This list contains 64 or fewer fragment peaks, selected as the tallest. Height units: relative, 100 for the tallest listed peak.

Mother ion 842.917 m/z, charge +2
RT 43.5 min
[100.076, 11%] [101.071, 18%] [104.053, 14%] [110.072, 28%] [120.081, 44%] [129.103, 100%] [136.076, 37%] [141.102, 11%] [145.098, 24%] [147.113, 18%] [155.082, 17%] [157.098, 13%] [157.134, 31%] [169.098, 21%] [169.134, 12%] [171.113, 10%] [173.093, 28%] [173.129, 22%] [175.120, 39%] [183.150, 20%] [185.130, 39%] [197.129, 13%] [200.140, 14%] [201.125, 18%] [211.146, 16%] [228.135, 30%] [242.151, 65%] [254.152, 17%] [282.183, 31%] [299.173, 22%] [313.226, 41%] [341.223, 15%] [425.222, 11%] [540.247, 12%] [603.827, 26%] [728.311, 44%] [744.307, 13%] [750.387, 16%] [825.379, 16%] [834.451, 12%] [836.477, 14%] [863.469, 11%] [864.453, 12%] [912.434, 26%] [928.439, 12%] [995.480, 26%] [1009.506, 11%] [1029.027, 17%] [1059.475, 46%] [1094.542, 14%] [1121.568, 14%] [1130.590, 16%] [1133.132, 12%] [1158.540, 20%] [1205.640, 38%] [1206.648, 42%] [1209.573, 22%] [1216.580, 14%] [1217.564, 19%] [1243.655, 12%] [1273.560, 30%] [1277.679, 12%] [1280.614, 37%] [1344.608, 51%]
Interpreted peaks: y1 at 147.113 | y3 at 425.222 | y4 at 540.247 | y6 at 728.311 | y8 at 912.434 | y9 at 1059.475 | y10 at 1158.540 | y11 at 1273.560 | y12 at 1344.608 | b2 at 185.130 | b3 at 242.151 | b4 at 341.223 | y1-H2O at 129.103 | y10-CH4SO at 1094.542 | y11-CH4SO at 1209.573 | y12-CH4SO at 1280.614 | a2 at 157.134 | a4 at 313.226 | internal AGV at 228.135 | internal AGVA at 299.173 | immonium M at 104.053 | immonium F at 120.081
Suggested sequence: IAGVADVM[+15.9949]ALGMDMFK, probable; else IAGVADVMALGM[+15.9949]DMFK, outside chance
Formula: C73H121N17O22S3
Calculated monoisotopic mass: 1683.8034 Da
Share of listed intensity explained: 48%
Bond coverage: 11 of 15
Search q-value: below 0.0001
Source protein: inorganic diphosphatase (ppaC, Q72BJ9)
Organism: Nitratidesulfovibrio vulgaris
Measured neutral mass: 1683.819 Da
Residues the ladder does not order: I1-A2, A9-L10, G11-M12, M14-F15

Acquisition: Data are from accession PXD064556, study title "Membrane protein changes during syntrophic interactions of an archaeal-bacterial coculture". The study's record names Nitratidesulfovibrio vulgaris str. Hildenborough and Methanococcus maripaludis S2. Conditions of this sample: material: whole cells; medium: CCMA medium, anaerobic, 37 °C; time: stationary phase. Peptides were generated by digestion with trypsin. Note that the data were acquired on Orbitrap Exploris 480 with HCD fragmentation.